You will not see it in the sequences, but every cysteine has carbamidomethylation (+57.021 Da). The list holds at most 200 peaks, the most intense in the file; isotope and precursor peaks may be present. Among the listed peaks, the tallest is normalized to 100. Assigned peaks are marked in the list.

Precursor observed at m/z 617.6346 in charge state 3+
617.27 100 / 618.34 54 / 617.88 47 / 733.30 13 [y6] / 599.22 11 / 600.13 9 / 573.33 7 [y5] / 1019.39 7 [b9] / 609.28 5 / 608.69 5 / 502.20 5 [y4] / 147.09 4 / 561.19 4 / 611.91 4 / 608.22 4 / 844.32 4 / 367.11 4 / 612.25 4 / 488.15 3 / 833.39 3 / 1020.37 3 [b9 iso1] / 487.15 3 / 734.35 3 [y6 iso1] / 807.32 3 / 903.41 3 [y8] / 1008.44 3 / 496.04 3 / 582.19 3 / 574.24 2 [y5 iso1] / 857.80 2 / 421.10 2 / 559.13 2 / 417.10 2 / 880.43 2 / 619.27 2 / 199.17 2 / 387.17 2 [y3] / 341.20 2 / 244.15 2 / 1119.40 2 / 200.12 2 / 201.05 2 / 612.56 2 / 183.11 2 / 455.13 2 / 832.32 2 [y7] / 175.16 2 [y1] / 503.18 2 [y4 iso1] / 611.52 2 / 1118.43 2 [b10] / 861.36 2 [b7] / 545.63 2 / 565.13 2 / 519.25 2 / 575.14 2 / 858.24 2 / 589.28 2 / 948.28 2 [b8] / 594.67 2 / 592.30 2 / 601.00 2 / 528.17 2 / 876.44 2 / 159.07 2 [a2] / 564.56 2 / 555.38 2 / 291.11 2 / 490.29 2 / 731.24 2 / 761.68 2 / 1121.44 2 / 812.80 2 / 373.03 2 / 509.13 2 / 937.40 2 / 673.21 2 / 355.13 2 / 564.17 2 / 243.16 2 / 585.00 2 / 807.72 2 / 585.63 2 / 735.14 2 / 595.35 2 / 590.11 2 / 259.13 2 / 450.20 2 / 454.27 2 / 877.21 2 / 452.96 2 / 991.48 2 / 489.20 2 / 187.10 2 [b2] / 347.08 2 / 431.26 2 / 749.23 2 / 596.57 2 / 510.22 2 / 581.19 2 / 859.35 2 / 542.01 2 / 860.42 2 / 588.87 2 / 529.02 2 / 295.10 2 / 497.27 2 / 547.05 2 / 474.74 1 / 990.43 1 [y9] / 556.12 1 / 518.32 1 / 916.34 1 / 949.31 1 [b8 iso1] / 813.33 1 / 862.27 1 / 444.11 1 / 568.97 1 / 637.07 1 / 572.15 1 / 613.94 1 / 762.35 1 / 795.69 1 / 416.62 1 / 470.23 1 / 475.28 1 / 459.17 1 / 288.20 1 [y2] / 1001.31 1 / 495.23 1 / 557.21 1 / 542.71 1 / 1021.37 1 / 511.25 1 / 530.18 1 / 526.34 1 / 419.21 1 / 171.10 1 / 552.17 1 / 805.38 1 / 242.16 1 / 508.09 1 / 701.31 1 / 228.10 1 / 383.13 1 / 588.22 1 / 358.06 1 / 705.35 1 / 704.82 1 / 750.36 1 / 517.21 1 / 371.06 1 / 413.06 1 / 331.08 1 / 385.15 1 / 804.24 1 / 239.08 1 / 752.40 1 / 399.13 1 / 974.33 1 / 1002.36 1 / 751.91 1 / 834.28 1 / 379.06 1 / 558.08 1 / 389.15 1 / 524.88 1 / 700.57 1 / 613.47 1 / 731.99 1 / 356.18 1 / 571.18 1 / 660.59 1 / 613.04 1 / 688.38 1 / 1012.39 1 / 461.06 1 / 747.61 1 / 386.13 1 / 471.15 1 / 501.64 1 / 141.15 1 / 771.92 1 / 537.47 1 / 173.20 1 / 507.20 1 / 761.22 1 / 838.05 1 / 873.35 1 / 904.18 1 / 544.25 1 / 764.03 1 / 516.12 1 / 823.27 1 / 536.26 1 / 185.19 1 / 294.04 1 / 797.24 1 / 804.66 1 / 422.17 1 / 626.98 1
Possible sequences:
1) VSNLHM[Oxidation]YSAVCADVIR 99%
Theoretical neutral mass: 1849.8815 Da
Explained intensity: 11%
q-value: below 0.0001
Taxon: Mus musculus
Measured neutral mass: 1849.882 Da

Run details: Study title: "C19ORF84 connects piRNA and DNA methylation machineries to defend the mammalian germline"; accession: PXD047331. The material is from Mus musculus. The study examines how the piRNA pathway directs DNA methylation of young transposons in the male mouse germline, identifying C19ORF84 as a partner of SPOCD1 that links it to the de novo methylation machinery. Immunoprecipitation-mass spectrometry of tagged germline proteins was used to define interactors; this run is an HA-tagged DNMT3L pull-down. Digestion: trypsin. Fragmentation by HCD; spectra measured on Orbitrap Fusion Lumos. The fragment scans are low resolution (about ±0.5 m/z).